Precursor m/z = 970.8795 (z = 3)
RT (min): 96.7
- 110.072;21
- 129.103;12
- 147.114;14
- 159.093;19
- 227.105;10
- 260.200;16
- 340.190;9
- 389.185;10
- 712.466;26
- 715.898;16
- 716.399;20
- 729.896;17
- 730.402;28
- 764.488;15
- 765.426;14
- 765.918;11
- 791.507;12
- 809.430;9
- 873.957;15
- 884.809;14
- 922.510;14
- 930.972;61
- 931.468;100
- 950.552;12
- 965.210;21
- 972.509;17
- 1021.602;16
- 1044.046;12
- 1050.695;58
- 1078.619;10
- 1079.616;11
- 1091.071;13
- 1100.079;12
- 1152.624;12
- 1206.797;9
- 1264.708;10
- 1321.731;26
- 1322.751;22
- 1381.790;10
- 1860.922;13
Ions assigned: {"110.072": "H immonium", "129.103": "y(1)-H2O+", "147.114": "y(1)+", "159.093": "W immonium", "227.105": "PE internal", "260.200": "y(2)+", "340.190": "LPE internal", "712.466": "y(6)+", "729.896": "b(13)++", "730.402": "b(13)++ M+1", "764.488": "b(7)+", "765.426": "b(14)++", "930.972": "b(17)++", "931.468": "b(17)++ M+1", "950.552": "b(8)+", "965.210": "parent-NH3+++", "972.509": "y(18)-NH3++", "1021.602": "b(9)+", "1050.695": "y(9)+", "1078.619": "b(10)+", "1079.616": "b(10)+ M+1", "1091.071": "b(20)-H2O++", "1100.079": "b(20)++", "1264.708": "b(11)+", "1321.731": "b(12)+", "1381.790": "y(12)+", "1860.922": "b(17)+"}
Possible peptides:
  RIPVQAVWAGWGHASEN(deam)PKLPELLLK [fairly confident]
Monoisotopic mass: 2909.5916 Da | Intensity explained: 77% | Bonds covered: 12 of 25 | Taxon: Homo sapiens | Neutral mass: 2909.617 Da | Order taken from the database: R1-V7, S15-N17, P18-L20, P21-L24

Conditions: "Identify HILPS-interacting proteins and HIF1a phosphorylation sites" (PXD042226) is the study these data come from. Sample organism: Homo sapiens. Sample conditions: material: RNA pull-down eluate; treatment: bait: biotinylated antisense HILPS RNA (control). Protease used: trypsin. Acquisition: HCD on Q Exactive.